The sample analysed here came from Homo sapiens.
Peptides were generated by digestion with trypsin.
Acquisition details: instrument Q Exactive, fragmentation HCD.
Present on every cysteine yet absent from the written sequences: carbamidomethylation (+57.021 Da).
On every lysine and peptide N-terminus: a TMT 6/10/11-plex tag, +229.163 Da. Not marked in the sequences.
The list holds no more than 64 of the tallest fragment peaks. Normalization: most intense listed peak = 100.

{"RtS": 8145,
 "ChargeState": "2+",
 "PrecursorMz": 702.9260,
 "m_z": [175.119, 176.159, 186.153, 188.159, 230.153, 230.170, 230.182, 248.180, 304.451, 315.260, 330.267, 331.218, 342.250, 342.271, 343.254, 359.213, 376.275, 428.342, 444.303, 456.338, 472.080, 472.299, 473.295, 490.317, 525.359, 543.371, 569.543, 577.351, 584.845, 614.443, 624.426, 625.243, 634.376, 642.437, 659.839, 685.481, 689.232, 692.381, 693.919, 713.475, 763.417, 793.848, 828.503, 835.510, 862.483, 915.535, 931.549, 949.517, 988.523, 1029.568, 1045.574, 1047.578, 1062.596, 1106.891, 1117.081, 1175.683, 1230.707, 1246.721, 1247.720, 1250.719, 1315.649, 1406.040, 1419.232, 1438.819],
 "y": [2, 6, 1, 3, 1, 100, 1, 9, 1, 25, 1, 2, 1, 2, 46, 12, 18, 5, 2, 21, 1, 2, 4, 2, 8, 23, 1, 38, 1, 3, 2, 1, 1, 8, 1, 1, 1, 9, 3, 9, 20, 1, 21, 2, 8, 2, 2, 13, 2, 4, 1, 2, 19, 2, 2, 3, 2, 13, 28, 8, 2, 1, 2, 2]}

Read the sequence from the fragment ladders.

Precursor record: m/z 702.9260 | charge 2+ | neutral mass 1403.837 Da.

Stepping through the y ions from the C-terminus, beginning from water plus a proton (19.018):
y1 376.275: +357.257 = K(+229.16)
y2 490.317: +114.042 = N
y3 577.351: +87.034 = S
y4 692.381: +115.030 = D
y5 763.417: +71.036 = A
y6 862.483: +99.066 = V
y7 949.517: +87.034 = S
y8 1062.596: +113.079 = L/I
Last y -> MH+ (whole peptide): 342.25 = L/I with the terminal +229.16

With a proton (1.007) as the starting point, the b ladder from the N-terminus reads:
b1 343.254: +342.247 = L/I with the terminal +229.16
b2 456.338: +113.084 = L/I
b3 543.371: +87.033 = S
b4 642.437: +99.066 = V
b5 713.475: +71.038 = A
b6 828.503: +115.028 = D
b7 915.535: +87.032 = S
b8 1029.568: +114.033 = N
From the final b ion to the whole peptide (MH+ minus water): 357.27 = K(+229.16)

The matching sequence is ILSVADSNK, which has a calculated mass of 1403.839 Da. These steps cannot tell L from I.

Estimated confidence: 0.99
Peak labels: 376.275 y1+ | 490.317 y2+ | 577.351 y3+ | 692.381 y4+ | 763.417 y5+ | 862.483 y6+ | 949.517 y7+ | 1062.596 y8+ | 343.254 b1+ | 456.338 b2+ | 543.371 b3+ | 642.437 b4+ | 713.475 b5+ | 828.503 b6+ | 915.535 b7+ | 1029.568 b8+ | 473.295 y2-NH3+ | 1045.574 y8-NH3+ | 525.359 b3-H2O+ | 624.426 b4-H2O+ | 315.260 a1+ | 428.342 a2+ | 614.443 a4+ | 685.481 a5+ | 693.919 parent-H2O++ | 230.170 cleaved tag